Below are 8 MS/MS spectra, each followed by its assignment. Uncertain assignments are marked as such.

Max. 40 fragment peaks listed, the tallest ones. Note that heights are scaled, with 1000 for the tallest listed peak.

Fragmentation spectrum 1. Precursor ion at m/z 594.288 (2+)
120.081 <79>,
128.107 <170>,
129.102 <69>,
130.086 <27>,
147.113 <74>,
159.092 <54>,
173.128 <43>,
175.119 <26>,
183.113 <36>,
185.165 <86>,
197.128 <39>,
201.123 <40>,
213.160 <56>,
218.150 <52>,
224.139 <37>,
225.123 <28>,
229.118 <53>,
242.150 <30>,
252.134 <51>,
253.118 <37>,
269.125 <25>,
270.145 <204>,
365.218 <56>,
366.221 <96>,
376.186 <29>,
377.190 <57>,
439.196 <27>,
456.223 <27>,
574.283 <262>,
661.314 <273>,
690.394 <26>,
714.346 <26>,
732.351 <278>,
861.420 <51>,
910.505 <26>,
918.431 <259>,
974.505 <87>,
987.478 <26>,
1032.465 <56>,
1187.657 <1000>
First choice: [+42.0106]-LNWASPGSGEK, favoured, 65%
Observed mass: 1186.561 Da
Matched peaks:
128.107 → a1
129.102 → y1-H2O
130.086 → y1-NH3
147.113 → y1
159.092 → Imm-W
242.150 → a2
252.134 → b2-H2O
253.118 → b2-NH3
270.145 → b2
439.196 → b3-NH3
456.223 → b3
574.283 → y6
661.314 → y7
714.346 → y8-H2O
732.351 → y8
918.431 → y9
1032.465 → y10

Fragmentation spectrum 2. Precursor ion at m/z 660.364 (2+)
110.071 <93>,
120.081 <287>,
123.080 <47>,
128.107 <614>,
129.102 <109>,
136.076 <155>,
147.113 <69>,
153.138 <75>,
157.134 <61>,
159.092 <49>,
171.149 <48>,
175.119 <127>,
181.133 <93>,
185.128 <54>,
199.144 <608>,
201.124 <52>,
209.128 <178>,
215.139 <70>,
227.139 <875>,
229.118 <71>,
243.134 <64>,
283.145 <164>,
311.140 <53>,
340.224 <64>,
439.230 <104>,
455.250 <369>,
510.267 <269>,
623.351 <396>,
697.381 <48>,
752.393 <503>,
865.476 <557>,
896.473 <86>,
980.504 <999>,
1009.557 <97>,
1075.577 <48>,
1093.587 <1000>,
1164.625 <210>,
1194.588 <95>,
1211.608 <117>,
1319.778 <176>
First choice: [+42.0106]-LALDLEIATYR, favoured, 80%; [+42.0106]-LALDIEIATYR, outside chance, 5%
I/L variants: identical fragment masses.
Observed mass: 1318.713 Da
Matched peaks for the leading candidate:
128.107 → a1
136.076 → Imm-Y
157.134 → internal AL-CO
175.119 → y1
185.128 → internal AL
199.144 → a2
201.124 → internal LD-CO
209.128 → b2-H2O
215.139 → internal LE-CO
227.139 → b2
229.118 → internal LD
243.134 → internal LE
340.224 → b3
439.230 → y3
455.250 → b4
510.267 → y4
623.351 → y5
697.381 → b6
752.393 → y6
865.476 → y7
980.504 → y8
1075.577 → y9-H2O
1093.587 → y9
1164.625 → y10

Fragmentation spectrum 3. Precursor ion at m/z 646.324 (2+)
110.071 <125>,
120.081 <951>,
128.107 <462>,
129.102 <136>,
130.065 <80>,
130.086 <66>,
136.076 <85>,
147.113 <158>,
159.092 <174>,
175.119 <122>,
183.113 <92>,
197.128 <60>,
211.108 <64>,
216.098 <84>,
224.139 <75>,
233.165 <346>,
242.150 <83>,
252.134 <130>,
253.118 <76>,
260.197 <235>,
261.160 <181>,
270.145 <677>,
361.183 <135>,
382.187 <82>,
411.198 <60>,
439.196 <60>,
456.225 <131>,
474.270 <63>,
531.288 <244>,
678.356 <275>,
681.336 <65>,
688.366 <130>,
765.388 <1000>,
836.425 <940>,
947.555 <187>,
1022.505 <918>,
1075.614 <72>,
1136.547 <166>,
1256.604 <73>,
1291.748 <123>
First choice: [+42.0106]-LNWASFGIGER, favoured, 65%
Observed mass: 1290.633 Da
Matched peaks:
120.081 → Imm-F
128.107 → a1
159.092 → Imm-W
175.119 → y1
242.150 → a2
252.134 → b2-H2O
253.118 → b2-NH3
270.145 → b2
361.183 → y3
439.196 → b3-NH3
456.225 → b3
474.270 → y4
531.288 → y5
678.356 → y6
765.388 → y7
836.425 → y8
1022.505 → y9
1136.547 → y10

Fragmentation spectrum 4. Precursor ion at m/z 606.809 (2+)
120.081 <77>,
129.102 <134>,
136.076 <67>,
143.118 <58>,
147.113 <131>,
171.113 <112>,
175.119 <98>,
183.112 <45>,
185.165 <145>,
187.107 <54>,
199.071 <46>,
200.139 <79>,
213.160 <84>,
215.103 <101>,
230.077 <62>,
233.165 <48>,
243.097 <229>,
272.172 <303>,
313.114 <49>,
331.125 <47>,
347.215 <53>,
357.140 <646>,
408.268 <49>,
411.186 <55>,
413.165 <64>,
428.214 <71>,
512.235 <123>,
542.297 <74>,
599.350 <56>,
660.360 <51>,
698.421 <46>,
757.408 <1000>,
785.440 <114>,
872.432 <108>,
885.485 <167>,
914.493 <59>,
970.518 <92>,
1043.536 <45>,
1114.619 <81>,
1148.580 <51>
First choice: [+26.0157]-TDNVPAEDVVK, probable, 85%
Share of listed intensity explained: 53%
Observed mass: 1211.603 Da
Matched peaks:
129.102 → y1-H2O
147.113 → y1
215.103 → a2
230.077 → internal DN
243.097 → b2
357.140 → b3
413.165 → internal PAED
512.235 → internal PAEDV
660.360 → y6
757.408 → y7
970.518 → y9

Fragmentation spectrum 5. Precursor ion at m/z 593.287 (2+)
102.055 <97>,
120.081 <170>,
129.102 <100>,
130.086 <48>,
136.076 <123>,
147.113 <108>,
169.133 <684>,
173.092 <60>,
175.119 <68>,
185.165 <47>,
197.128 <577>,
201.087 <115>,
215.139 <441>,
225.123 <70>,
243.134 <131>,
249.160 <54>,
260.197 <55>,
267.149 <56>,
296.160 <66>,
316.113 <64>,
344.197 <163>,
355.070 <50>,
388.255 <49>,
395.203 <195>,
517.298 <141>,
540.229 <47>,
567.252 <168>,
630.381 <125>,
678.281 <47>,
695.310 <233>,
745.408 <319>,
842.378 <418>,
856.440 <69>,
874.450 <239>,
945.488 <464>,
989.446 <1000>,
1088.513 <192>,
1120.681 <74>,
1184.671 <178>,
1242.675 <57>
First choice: PVFFQGDYGR, secure, 99%
Share of listed intensity explained: 55%
Observed mass: 1184.559 Da
Matched peaks:
120.081 → Imm-F
136.076 → Imm-Y
169.133 → a2
175.119 → y1
197.128 → b2
344.197 → b3
395.203 → y3
567.252 → y5
678.281 → y6-NH3
695.310 → y6
842.378 → y7
989.446 → y8
1088.513 → y9

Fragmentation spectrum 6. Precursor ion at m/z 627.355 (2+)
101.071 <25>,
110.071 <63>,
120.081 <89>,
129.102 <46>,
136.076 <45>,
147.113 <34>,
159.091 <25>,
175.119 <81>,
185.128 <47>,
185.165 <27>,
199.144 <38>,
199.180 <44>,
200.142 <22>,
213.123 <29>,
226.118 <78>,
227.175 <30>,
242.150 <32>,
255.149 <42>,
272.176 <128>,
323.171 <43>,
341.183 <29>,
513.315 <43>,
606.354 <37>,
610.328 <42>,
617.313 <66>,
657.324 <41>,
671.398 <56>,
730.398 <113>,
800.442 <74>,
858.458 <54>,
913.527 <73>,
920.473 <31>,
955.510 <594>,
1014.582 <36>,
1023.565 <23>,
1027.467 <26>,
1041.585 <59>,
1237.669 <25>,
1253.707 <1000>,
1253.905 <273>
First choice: [+26.0157]-VSQLEHVFIR, favoured, 80%
Observed mass: 1252.695 Da
Matched peaks:
101.071 → Imm-Q
110.071 → Imm-H
120.081 → Imm-F
175.119 → y1
185.128 → a2
213.123 → b2
323.171 → b3-H2O
341.183 → b3
671.398 → y5
800.442 → y6
913.527 → y7
1023.565 → y8-H2O
1041.585 → y8
1253.707 → precursor

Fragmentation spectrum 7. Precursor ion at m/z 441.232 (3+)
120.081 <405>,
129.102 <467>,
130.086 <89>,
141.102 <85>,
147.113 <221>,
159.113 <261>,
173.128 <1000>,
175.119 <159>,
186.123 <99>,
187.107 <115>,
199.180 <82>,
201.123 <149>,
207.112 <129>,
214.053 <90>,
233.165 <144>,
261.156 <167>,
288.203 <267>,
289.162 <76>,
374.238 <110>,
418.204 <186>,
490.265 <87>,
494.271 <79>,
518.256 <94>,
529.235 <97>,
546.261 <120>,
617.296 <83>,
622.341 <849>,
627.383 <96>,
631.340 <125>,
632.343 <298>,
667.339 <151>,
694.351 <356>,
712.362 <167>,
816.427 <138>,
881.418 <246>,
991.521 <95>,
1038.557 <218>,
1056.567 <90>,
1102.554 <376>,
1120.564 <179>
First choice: SIEDKM[+15.9949]NLLNK selected as M+1, secure, 99%
Share of listed intensity explained: 36%
Observed mass: 1320.674 Da (M+1 peak)
Matched peaks:
129.102 → y1-H2O
130.086 → y1-NH3
147.113 → y1
173.128 → a2
201.123 → b2
261.156 → y2
374.238 → y3
991.521 → y8
1056.567 → y9-CH4SO
1102.554 → y9-H2O
1120.564 → y9

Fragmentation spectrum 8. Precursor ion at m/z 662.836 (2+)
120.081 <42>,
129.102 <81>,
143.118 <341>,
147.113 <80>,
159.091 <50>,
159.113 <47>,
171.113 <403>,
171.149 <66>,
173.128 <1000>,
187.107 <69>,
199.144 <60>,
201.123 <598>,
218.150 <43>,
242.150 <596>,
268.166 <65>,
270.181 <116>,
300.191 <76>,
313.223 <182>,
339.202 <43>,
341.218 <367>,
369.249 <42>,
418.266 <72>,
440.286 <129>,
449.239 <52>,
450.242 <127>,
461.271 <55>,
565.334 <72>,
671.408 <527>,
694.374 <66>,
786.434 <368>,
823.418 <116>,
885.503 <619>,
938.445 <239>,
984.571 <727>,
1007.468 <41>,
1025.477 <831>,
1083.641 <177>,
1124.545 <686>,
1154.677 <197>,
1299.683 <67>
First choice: SIVSDEEFSLAK, favoured, 75%
Observed mass: 1323.657 Da
Matched peaks:
120.081 → Imm-F
129.102 → y1-H2O
147.113 → y1
159.113 → internal VS-CO
173.128 → a2
187.107 → internal VS
201.123 → b2
218.150 → y2
300.191 → b3
313.223 → y3-H2O
418.266 → y4
565.334 → y5
694.374 → y6
823.418 → y7
938.445 → y8
1007.468 → y9-H2O
1025.477 → y9
1124.545 → y10

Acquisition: Sample origin: Nicotiana benthamiana. Cleavage enzyme: trypsin. Where isotope peaks gave a fragment's charge, it was converted to its singly charged m/z.